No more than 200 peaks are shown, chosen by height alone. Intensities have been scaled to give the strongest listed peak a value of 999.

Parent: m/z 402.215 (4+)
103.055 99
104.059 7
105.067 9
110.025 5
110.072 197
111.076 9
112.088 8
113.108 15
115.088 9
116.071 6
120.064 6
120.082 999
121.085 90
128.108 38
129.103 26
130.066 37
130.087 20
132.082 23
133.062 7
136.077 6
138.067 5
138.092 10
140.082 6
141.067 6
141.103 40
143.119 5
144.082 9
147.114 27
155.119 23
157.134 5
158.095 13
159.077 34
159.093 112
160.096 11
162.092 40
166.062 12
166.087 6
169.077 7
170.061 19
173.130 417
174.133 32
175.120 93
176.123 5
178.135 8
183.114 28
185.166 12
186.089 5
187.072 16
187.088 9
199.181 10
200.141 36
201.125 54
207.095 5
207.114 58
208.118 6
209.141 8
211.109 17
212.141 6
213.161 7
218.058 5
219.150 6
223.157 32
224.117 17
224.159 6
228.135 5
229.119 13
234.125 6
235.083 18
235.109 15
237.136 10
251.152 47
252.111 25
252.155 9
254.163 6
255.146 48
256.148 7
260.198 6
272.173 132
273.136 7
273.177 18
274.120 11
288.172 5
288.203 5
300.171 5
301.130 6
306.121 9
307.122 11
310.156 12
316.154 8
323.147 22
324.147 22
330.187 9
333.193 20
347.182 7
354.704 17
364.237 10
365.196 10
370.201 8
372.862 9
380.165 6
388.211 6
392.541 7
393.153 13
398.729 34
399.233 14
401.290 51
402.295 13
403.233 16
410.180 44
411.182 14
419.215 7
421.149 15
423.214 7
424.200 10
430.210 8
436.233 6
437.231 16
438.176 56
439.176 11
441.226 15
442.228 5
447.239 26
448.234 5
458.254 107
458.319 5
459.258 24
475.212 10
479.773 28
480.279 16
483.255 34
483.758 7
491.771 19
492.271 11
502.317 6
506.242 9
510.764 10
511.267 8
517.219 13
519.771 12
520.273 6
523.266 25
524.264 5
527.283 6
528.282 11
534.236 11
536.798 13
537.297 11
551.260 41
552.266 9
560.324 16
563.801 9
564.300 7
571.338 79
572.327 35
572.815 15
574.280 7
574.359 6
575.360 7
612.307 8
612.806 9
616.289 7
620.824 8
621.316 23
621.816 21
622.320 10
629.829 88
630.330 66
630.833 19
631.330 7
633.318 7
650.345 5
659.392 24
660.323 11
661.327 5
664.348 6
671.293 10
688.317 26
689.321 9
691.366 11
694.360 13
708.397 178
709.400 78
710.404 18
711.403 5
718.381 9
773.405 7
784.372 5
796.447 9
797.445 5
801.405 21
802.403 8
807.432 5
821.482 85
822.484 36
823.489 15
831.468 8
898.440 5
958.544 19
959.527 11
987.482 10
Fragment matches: 175.120 y1+ +R; 272.173 y2+ +P; 458.254 y3+ +W; 571.338 y4+ +I; 708.397 y5+ +H; 354.704 y5++; 821.482 y6+ +L; 958.544 y7+ +H; 479.773 y7++; 536.798 y8++ +N; 629.829 y10++ +DA; 235.109 b2+ +FS; 898.440 b8+; 158.095 y1-NH3+; 254.163 y2-H2O+; 255.146 y2-NH3+; 441.226 y3-NH3+; 691.366 y5-NH3+; 528.282 y8-NH3++; 563.801 y9-NH3++; 620.824 y10-H2O++; 621.316 y10-NH3++; 207.114 a2+; 159.077 int DA-CO; 173.130 int SI-CO; 183.114 int SI-H2O; 186.089 int AN; 187.072 int DA; 201.125 int SI; 223.157 int HL-CO; 224.117 int NH-CO; 229.119 int ID; 251.152 int HL; 252.111 int NH; 300.171 int IW; 316.154 int SID; 323.147 int ANH; 364.237 int LHI; 365.196 int NHL; 388.211 int HLH; 436.233 int ANHL; 437.231 int HIW; 438.176 int DANH; 110.072 imm(H); 112.088 imm(R-NH3); 120.082 imm(F); 159.093 imm(W); 111.076 imm(H) isotope; 121.085 imm(F) isotope; 160.096 imm(W) isotope; 174.133 int SI-CO isotope; 176.123 y1+ isotope; 208.118 a2+ isotope; 224.159 int HL-CO isotope; 252.155 int HL isotope; 256.148 y2-NH3+ isotope; 273.177 y2+ isotope; 439.176 int DANH isotope; 442.228 y3-NH3+ isotope; 459.258 y3+ isotope; 480.279 y7++ isotope; 537.297 y8++ isotope; 564.300 y9-NH3++ isotope; 621.816 y10-NH3++ isotope; 622.320 y10-NH3++ 2nd isotope; 630.330 y10++ isotope; 630.833 y10++ 2nd isotope; 631.330 y10++ 3rd isotope; 709.400 y5+ isotope; 710.404 y5+ 2nd isotope; 711.403 y5+ 3rd isotope; 822.484 y6+ isotope; 823.489 y6+ 2nd isotope
Match: FSIDANHLHIWPR
Est. probability: 0.99
Chemical formula: C75H108N22O18 | Matched intensity: 69% | From protein: Kynurenine 3-monooxygenase (BNA4, Q5A7M3) | Residues: 213-225 | Species: Candida albicans

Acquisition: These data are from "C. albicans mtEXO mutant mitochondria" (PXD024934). The specimen is from Candida albicans. Conditions of this sample: material: isolated mitochondria; extract: FASP trypsin digest. The protease here was trypsin. Fragmentation by HCD; spectra measured on LTQ Orbitrap Elite.